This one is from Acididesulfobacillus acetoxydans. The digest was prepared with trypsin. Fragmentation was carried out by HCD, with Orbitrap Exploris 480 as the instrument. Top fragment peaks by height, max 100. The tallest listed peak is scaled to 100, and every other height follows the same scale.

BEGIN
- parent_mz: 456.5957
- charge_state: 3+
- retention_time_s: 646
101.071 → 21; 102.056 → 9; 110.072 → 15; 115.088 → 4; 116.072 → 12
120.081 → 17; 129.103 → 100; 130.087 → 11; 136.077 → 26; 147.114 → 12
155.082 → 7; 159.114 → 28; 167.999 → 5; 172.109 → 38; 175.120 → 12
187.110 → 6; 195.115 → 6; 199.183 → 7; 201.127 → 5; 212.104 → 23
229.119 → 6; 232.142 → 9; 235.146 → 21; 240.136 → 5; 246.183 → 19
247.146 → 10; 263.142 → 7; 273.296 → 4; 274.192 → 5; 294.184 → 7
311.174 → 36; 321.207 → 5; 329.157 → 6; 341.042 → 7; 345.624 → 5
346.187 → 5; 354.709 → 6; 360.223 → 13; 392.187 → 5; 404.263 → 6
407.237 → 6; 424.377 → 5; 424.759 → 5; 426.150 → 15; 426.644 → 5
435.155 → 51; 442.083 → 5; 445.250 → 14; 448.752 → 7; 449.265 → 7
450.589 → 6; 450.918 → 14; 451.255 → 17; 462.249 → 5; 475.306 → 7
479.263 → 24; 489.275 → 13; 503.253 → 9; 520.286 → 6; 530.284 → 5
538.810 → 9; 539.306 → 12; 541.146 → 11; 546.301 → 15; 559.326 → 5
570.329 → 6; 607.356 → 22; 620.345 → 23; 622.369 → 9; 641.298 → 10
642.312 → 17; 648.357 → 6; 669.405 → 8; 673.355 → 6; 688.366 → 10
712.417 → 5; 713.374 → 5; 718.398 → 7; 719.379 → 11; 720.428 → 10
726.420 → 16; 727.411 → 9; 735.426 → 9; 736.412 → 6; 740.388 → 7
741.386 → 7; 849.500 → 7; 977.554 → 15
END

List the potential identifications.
{"KYVEIQKGQFK": "firm, 99%"}

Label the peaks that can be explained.
y1 (147.11), y2 (294.18), y4 (479.26), y4^2 (240.14), y5 (607.36), y6 (735.43), y7^2 (424.76), y8 (977.55), y8^2 (489.28), y9^2 (538.81), y10^2 (620.35), b4 (520.29), y1-H2O (129.10), y1-NH3 (130.09), y6-NH3 (718.40), b4-NH3 (503.25), precursor-H2O^3 (450.59), precursor-NH3^3 (450.92), int YVE (392.19), imm. Q (101.07), imm. E (102.06), imm. F (120.08), imm. Y (136.08), precursor-NH3^3+i (451.26), y9^2+i (539.31)